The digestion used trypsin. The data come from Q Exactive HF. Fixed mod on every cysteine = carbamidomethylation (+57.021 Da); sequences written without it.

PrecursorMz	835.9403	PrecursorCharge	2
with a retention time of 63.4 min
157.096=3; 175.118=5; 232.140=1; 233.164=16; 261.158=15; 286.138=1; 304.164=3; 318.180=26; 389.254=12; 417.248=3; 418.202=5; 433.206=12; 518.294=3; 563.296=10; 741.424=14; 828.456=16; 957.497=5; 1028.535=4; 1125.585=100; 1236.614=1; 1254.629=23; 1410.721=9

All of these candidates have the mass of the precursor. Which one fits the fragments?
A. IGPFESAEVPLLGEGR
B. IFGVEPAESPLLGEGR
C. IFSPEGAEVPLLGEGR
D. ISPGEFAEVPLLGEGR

B, IFGVEPAESPLLGEGR.

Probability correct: 0.99
Assigned peaks: 1125.585 (y11); 318.180 (b3); 1254.629 (y12); 233.164 (a2); 828.456 (y8); 261.158 (b2); 741.424 (y7); 389.254 (a4); 433.206 (FGVE internal); 563.296 (y11²⁺); 1410.721 (y14); 418.202 (y4); 957.497 (y9); 175.118 (y1); 1028.535 (y10); 304.164 (FGV internal); 417.248 (b4); 157.096 (GV internal); 232.140 (y2); 286.138 (GVE internal); 1236.614 (y12-H2O)